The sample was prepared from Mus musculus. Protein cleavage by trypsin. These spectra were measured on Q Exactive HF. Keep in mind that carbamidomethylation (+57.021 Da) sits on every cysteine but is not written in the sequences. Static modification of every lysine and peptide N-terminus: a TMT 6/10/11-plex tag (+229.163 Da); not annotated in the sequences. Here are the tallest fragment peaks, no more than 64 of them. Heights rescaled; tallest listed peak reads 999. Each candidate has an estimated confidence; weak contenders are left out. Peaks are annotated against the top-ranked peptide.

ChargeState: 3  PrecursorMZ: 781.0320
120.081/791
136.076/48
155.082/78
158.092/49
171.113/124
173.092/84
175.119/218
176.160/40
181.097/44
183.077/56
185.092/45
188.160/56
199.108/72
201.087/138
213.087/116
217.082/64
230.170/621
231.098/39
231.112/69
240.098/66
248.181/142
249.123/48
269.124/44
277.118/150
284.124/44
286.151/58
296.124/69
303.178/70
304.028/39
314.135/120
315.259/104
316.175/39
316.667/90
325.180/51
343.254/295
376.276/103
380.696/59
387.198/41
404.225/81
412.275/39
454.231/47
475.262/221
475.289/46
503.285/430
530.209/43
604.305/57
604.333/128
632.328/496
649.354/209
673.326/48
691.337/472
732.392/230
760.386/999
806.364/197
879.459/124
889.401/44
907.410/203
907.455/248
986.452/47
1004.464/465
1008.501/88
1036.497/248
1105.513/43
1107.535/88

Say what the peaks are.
{"175.119": "y1 +R", "303.178": "y2 +Q", "404.225": "y3 +T", "475.262": "y4 +A", "604.305": "y5 +E", "691.337": "y6 +S", "806.364": "y7 +D", "907.410": "y8 +T", "1004.464": "y9 +P", "1105.513": "y10 +T", "343.254": "b1 +I", "503.285": "b2 +C", "632.328": "b3 +E", "760.386": "b4 +Q", "907.455": "b5 +F", "1036.497": "b6 +E", "1107.535": "b7 +A", "158.092": "y1-NH3", "286.151": "y2-NH3", "387.198": "y3-NH3", "673.326": "y6-H2O", "889.401": "y8-H2O", "986.452": "y9-H2O", "315.259": "a1", "475.289": "a2", "604.333": "a3", "732.392": "a4", "879.459": "a5", "1008.501": "a6", "155.082": "internal AT-H2O", "171.113": "internal TP-CO", "173.092": "internal AT", "181.097": "internal TP-H2O", "183.077": "internal EA-H2O", "199.108": "internal TP", "201.087": "internal EA", "213.087": "internal ET-H2O", "217.082": "internal TD", "231.098": "internal ET", "249.123": "internal FE-CO", "277.118": "internal FE", "296.124": "internal PTD-H2O", "314.135": "internal PTD", "530.209": "internal PTDSE", "120.081": "immonium F", "230.170": "intact tag"}

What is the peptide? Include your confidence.
ICEQFEAETPTDSEATQR
Confidence in the match: almost certain